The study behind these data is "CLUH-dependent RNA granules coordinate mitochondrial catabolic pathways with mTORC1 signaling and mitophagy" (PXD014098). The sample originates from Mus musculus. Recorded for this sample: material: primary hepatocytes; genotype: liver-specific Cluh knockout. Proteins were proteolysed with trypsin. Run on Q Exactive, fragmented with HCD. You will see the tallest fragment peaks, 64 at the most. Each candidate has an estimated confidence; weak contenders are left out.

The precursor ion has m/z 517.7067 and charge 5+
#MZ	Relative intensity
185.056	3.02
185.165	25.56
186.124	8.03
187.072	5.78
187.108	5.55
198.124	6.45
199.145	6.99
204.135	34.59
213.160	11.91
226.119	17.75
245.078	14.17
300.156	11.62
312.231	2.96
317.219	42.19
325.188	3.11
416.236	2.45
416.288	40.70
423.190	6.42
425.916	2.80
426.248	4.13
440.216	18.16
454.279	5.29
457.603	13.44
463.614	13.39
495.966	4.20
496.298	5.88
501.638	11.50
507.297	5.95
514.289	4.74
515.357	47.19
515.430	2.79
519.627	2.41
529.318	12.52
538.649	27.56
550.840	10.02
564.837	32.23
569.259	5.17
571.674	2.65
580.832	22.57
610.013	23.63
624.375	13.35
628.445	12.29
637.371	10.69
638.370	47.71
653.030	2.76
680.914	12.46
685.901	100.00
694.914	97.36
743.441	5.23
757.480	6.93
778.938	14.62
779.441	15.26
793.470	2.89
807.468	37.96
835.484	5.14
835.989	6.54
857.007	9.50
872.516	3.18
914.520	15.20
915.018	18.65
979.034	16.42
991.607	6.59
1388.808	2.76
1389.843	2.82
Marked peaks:
m/z 204.135: y2
m/z 317.219: y3
m/z 416.288: y4
m/z 515.357: y5
m/z 628.445: y6
m/z 757.480: y7
m/z 872.516: y8
m/z 186.124: b3^2
m/z 991.607: b9
m/z 564.837: b10^2
m/z 638.370: b11^2
m/z 425.916: b11^3
m/z 1388.808: b12
m/z 694.914: b12^2
m/z 463.614: b12^3
m/z 743.441: b13^2
m/z 495.966: b13^3
m/z 807.468: b14^2
m/z 538.649: b14^3
m/z 857.007: b15^2
m/z 571.674: b15^3
m/z 914.520: b16^2
m/z 610.013: b16^3
m/z 979.034: b17^2
m/z 653.030: b17^3
m/z 187.108: y2-NH3
m/z 685.901: b12-H2O^2
m/z 185.165: internal-LV-CO
m/z 198.124: internal-PQ-CO
m/z 199.145: internal-VV
m/z 213.160: internal-LV
m/z 226.119: internal-PQ
m/z 245.078: internal-DE
m/z 312.231: internal-IVV
m/z 325.188: internal-PQV
m/z 440.216: internal-PQVD
m/z 569.259: internal-PQVDE
m/z 426.248: b11^3+i
m/z 496.298: b13^3+i
m/z 915.018: b16^2+i
Best candidate: TRILVTHGIHFLPQVDEIVVLGK
Conf.: secure
Could also be: none found
PTMs: none
Precursor error: +2.7 ppm
Share of listed intensity explained: 79%
Bond coverage: 14 of 22
Residues whose order the peaks leave open: T1-I3, L4-I9, G22-K23